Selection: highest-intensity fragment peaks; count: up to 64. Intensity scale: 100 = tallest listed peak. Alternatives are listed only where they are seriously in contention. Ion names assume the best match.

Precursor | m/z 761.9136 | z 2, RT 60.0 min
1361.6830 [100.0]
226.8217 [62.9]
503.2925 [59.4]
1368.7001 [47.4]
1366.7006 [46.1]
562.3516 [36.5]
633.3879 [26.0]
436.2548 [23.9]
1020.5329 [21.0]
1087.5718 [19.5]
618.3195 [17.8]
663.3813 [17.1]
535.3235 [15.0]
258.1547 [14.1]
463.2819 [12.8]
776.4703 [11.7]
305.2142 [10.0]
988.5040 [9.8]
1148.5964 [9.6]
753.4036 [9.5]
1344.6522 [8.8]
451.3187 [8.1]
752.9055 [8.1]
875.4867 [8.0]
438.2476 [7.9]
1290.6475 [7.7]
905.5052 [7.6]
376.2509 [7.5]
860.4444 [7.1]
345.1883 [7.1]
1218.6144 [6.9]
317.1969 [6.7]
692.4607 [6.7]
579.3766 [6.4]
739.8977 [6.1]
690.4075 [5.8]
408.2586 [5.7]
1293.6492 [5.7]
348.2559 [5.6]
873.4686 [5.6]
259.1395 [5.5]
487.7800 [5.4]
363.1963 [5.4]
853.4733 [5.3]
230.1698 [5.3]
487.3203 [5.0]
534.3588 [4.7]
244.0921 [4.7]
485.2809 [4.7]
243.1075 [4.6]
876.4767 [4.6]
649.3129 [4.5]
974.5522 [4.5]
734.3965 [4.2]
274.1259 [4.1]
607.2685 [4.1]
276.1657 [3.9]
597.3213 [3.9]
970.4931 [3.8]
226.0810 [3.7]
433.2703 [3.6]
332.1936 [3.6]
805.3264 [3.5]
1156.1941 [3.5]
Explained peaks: 258.1547 is y2-H2O | 259.1395 is y2-NH3 | 276.1657 is y2 | 305.2142 is cleaved tag | 408.2586 is a1 | 436.2548 is b1 | 485.2809 is y4-H2O | 503.2925 is y4 | 535.3235 is b2 | 618.3195 is y5 | 663.3813 is b3 | 752.9055 is precursor-H2O²⁺ | 753.4036 is precursor-NH3²⁺ | 776.4703 is b4 | 860.4444 is y7 | 905.5052 is b5 | 970.4931 is y8-H2O | 988.5040 is y8 | 1020.5329 is b6 | 1087.5718 is y9 | 1148.5964 is b7
Likeliest peptide: [TMTpro]-MVQLEDQVTR (confidence 99%)
Modified residues: a TMTpro tag on the N-terminus | Error: -1.3 ppm | Matched intensity: 35% | Bonds covered: 8 of 9 | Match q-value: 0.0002 | Taxon: Bdellovibrio bacteriovorus | Measured neutral mass: 1521.813 Da | Order taken from the database: T9-R10

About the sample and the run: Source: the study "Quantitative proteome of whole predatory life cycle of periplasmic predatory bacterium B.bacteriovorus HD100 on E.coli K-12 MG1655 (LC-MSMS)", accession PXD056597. Organism: Bdellovibrio bacteriovorus HD100. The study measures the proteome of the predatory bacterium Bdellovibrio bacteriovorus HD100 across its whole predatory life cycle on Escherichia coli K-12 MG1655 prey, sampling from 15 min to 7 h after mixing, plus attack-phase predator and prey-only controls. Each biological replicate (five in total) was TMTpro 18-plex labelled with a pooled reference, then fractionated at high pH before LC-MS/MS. Conditions of this sample: strain: HD100 and K-12 MG1655; material: cell pellet; genotype: wild type; medium: Ca/HEPES buffer. For digestion, trypsin was used. Mass spectrometer: Orbitrap Fusion Lumos.